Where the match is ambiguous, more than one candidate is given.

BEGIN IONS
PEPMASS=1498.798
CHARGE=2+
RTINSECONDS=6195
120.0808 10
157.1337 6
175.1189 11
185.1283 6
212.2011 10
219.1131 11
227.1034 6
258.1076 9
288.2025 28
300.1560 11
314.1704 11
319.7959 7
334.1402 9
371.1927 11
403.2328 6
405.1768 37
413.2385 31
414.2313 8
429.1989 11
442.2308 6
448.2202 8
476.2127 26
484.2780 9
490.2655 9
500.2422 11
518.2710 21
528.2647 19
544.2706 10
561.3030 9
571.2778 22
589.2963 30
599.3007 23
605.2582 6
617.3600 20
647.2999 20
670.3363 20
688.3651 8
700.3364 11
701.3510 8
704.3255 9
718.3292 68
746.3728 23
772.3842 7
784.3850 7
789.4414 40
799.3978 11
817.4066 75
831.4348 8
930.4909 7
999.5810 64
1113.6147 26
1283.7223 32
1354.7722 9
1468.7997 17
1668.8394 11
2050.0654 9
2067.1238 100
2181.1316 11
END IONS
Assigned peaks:
m/z 175.1189: y1
m/z 288.2025: y2
m/z 617.3600: y5
m/z 789.4414: y7
m/z 999.5810: y9
m/z 1113.6147: y10
m/z 1283.7223: y12
m/z 1354.7722: y13
m/z 1468.7997: y14
m/z 2067.1238: y20
m/z 219.1131: b2
m/z 405.1768: b4
m/z 476.2127: b5
m/z 589.2963: b6
m/z 718.3292: b7
m/z 817.4066: b8
m/z 930.4909: b9
m/z 2050.0654: y20-NH3
m/z 571.2778: b6-H2O
m/z 700.3364: b7-H2O
m/z 799.3978: b8-H2O
m/z 448.2202: a5
m/z 561.3030: a6
m/z 157.1337: int. AL-CO
m/z 185.1283: int. AL
m/z 258.1076: int. ADA
m/z 300.1560: int. DAL
m/z 314.1704: int. ALE
m/z 334.1402: int. FAD
m/z 371.1927: int. ADAL
m/z 413.2385: int. ALEV
m/z 429.1989: int. DALE
m/z 599.3007: int. PSTLAE
m/z 120.0808: Imm-F
Candidates, best first:
1. AFADALEVIPSTLAENAGLNPIATVTELR: 99%
Mods: none; Elemental formula: C133H218N34O44; Share of listed intensity explained: 76%; Cleavages seen: 16 of 28; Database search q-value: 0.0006; Source protein: T-complex protein 1 subunit delta (CCT4, Q9VK69); Protein's organism: Drosophila melanogaster; Observed mass: 2995.581 Da; Residues the ladder does not order: A1-F2, A3-D4, P10-E15, G18-L19, P21-I22, A23-T24, V25-E27

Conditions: The sample comes from Drosophila melanogaster. Digestion of the proteins employed trypsin. Spectra were acquired by HCD fragmentation; the instrument was Q Exactive.